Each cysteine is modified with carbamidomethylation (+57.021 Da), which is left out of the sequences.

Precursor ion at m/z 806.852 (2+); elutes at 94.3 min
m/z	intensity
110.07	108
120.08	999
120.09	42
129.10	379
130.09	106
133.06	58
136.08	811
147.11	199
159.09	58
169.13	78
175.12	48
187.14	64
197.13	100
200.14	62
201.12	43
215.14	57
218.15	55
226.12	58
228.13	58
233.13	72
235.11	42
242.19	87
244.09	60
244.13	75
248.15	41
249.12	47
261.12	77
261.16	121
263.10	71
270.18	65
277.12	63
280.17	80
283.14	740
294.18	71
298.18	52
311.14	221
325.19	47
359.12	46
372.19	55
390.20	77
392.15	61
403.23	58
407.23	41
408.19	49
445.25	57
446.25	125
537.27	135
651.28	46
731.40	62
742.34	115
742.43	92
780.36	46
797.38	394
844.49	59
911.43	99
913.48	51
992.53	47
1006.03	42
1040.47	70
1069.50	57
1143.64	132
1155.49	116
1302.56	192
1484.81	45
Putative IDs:
- FYFDENPYFENK, confident, 99%
Molecular formula: C78H97N15O23 | Calculated monoisotopic mass: 1611.6882 Da | Explained intensity: 69% | Backbone bonds with an ion: 8 of 11 | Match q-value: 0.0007 | Taxon: Bos taurus | Observed mass: 1611.689 Da | Cleavage: one end was not made by the enzyme | Residues whose order the peaks leave open: F1-Y2, P7-F9
Ion assignments: [(120.08, "imm(F)"), (129.10, "y_1-H2O"), (130.09, "y_1-NH3"), (136.08, "imm(Y)"), (147.11, "y_1"), (233.13, "PY-CO internal"), (235.11, "FD-CO internal"), (244.09, "EN internal"), (244.13, "y_2-NH3"), (249.12, "FE-CO internal"), (261.12, "PY internal"), (261.16, "y_2"), (263.10, "FD internal"), (277.12, "FE internal"), (283.14, "a_2"), (311.14, "b_2"), (359.12, "DEN internal"), (372.19, "y_3-H2O"), (390.20, "y_3"), (392.15, "FDE internal"), (408.19, "PYF internal"), (651.28, "PYFEN internal"), (780.36, "y_6-NH3"), (797.38, "y_6"), (911.43, "y_7"), (1040.47, "y_8"), (1155.49, "y_9"), (1302.56, "y_10")]

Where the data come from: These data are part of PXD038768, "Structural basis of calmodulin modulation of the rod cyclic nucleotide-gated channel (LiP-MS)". The sample under study is from Bos taurus. The sample: material: rod outer segment membranes. The proteins had been digested by trypsin. Fragmentation: HCD; instrument: Orbitrap Exploris 480.